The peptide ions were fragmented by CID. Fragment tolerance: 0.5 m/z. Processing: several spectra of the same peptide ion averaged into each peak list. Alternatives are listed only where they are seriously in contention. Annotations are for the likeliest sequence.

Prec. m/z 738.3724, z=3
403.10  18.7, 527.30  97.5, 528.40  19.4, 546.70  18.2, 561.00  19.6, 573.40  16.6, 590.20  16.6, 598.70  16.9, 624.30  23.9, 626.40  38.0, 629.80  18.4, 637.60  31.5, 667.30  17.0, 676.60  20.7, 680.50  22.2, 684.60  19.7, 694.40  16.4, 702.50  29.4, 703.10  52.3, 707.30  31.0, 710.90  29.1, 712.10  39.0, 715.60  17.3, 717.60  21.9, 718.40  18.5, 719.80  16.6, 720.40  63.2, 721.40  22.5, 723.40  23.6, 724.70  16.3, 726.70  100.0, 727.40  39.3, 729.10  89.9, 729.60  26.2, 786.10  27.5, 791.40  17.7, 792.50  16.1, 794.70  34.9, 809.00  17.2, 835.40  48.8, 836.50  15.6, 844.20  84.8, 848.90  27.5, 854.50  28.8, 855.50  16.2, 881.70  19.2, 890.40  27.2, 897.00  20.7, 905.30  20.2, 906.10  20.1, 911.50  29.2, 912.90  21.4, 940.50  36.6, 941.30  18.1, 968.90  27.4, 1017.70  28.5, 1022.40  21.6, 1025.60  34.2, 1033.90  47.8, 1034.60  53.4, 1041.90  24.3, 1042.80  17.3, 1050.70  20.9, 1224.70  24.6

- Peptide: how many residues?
  The peptide has 19 residues.

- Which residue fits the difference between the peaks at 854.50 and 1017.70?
  The gap amounts to 163.20; the matching residue is tyrosine (Y) at residue mass 163.06.

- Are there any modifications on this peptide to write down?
  Nope.

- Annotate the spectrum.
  [(527.30, "y5"), (626.40, "y6 +V"), (854.50, "y8 +NN"), (1017.70, "y9 +Y"), (573.40, "y10 2+ +Q"), (637.60, "y11 2+ +E"), (890.40, "y15 2+"), (940.50, "y16 2+ +T"), (1022.40, "y17 2+ +Y"), (1050.70, "y18 2+ +G"), (598.70, "b10 2+"), (680.50, "b11 2+ +Y"), (794.70, "b13 2+ +NN"), (844.20, "b14 2+ +V"), (1033.90, "b18 2+"), (723.40, "y7-NH3"), (528.40, "y5 iso1"), (855.50, "y8 iso1")]

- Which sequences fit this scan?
  IGYTYGHFEQYNNVPLGIK
Certainty: very strong

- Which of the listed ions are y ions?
  y5, y6, y8, y9, y10, y11, y15, y16, y17 and y18.

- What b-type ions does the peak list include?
  b10, b11, b13, b14 and b18.

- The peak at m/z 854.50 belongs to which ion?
  m/z 854.50 is y8: the last 8 residues (NNVPLGIK), charge 1+.

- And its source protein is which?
  Nuclear protein localization protein 4 (npl4, Q9P780), residues 265 to 283.